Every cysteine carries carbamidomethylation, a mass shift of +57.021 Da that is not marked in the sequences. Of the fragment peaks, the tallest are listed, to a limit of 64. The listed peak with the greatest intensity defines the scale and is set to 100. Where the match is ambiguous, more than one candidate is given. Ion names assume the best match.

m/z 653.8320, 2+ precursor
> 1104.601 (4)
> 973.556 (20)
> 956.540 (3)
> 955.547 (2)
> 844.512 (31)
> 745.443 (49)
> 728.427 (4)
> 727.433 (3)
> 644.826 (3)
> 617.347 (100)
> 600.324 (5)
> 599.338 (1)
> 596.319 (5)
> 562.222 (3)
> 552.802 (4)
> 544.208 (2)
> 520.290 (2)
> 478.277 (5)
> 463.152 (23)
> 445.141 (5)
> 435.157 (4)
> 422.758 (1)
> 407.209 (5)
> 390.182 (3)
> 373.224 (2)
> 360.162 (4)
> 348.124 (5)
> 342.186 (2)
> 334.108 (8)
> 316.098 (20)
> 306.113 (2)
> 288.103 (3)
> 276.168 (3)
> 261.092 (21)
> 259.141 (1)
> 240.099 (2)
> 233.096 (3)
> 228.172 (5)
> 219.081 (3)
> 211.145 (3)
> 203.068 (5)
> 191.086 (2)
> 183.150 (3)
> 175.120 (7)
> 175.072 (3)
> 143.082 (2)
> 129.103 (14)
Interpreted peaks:
175.072 → a2
175.120 → y1
183.150 → internal PI-28
191.086 → internal SM-28
203.068 → b2
211.145 → internal PI
219.081 → internal SM
228.172 → internal VK
233.096 → internal MT
259.141 → y2-17
261.092 → internal ME
276.168 → y2
306.113 → a3
316.098 → b3-18
334.108 → b3
342.186 → internal PIM
348.124 → internal SME
360.162 → internal MEV
373.224 → y6^2+
390.182 → y3-17
407.209 → y3
422.758 → y7^2+
435.157 → a4
445.141 → b4-18
463.152 → b4
478.277 → y8-18^2+
520.290 → y4
544.208 → b5-18
552.802 → y9^2+
562.222 → b5
596.319 → y10^2+
599.338 → y5-18
600.324 → y5-17
617.347 → y5
644.826 → parent-18^2+
727.433 → y6-18
745.443 → y6
844.512 → y7
955.547 → y8-18
973.556 → y8
1104.601 → y9
Candidate: DSMEVKPIMTR, very high, 99%
Modified residues: none | Calculated monoisotopic mass: 1305.6421 Da | Precursor error: +5.6 ppm | Intensity explained: 93% | Species: Homo sapiens | Neutral mass: 1305.649 Da

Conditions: Species: Homo sapiens. MS/MS fragmentation: HCD.